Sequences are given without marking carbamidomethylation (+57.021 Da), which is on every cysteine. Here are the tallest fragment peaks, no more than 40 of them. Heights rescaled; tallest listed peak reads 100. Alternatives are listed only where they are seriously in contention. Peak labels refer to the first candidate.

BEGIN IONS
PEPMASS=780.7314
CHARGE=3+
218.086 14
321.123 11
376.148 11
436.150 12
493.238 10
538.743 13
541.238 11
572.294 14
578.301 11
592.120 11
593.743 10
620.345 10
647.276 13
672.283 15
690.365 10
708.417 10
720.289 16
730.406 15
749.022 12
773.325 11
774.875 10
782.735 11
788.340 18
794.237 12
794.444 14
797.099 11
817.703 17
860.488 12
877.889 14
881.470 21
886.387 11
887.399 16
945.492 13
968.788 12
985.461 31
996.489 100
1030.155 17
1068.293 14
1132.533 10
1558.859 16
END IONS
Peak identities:
- y7, 794.44
- y8, 881.47
- y9, 996.49
- b9, 886.39
- b10, 985.46
- b11, 1132.53
Putative IDs:
* GPGPEYADVVFLVDSSNYLGIK 0.90
PTMs: none; Chemical formula: C108H162N24O34; Calculated monoisotopic mass: 2339.1685 Da; Intensity explained: 30%; Bonds covered: 6 of 21; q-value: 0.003; Source protein: Collagen alpha-5(VI) chain (Col6a5, A6H584); Taxon: Mus musculus; Termini: one end was not made by the enzyme; Order taken from the database: G1-V9, L12-V13, S16-K22

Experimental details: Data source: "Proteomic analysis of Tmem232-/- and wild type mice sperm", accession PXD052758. Species: Mus musculus. Conditions of this sample: material: sperm from caudal epididymis; time: 8 weeks old; multiplexed genotypes: Tmem232 knockout and wild type. The digesting enzyme was trypsin. Spectra were acquired on timsTOF Pro. Fragment m/z values are singly charged equivalents where a charge could be assigned, and as recorded otherwise.